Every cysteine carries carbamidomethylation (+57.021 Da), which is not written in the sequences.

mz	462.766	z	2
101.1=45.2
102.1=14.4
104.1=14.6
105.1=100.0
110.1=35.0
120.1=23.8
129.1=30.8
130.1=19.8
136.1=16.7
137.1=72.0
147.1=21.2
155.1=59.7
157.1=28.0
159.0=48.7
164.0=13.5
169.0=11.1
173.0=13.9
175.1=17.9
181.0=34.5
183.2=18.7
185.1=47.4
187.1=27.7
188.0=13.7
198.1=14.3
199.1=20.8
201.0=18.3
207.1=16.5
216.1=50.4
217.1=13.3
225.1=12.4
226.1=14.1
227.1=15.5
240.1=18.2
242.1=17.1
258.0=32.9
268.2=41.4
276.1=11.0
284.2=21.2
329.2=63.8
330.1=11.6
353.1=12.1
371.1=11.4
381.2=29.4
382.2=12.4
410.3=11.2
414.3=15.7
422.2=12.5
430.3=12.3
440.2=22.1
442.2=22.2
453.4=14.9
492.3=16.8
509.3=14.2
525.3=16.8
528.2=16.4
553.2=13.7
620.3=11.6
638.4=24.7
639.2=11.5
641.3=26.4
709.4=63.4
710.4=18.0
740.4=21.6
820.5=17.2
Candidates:
* SQAEQLLK[Label:13C(6)15N(2)]: firm
PTMs: a heavy SILAC label on K8; Formula: C33[13C]6H69N9[15N]2O14; Calculated monoisotopic mass: 923.5167 Da; Matched intensity: 29%; Backbone bonds with an ion: 6 of 7; Source protein: Tyrosine-protein kinase BTK (BTK, Q06187); Protein positions: 289-296; Order not shown by the fragments: S1-Q2
Peak labels: 137.1 -> y(1)-H2O; 155.1 -> y(1); 198.1 -> b(2)-H2O; 199.1 -> b(2)-NH3; 216.1 -> b(2); 268.2 -> y(2); 381.2 -> y(3); 492.3 -> y(4)-NH3; 509.3 -> y(4); 638.4 -> y(5); 639.2 -> y(5) isotope; 709.4 -> y(6); 710.4 -> y(6) isotope; 820.5 -> y(7)-NH3

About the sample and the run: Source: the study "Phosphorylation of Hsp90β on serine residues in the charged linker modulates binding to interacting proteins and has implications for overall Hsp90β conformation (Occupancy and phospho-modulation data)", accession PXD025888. Sample organism: Homo sapiens. Spectra were acquired on Orbitrap Fusion. Fragment m/z values are accurate only to about 0.5.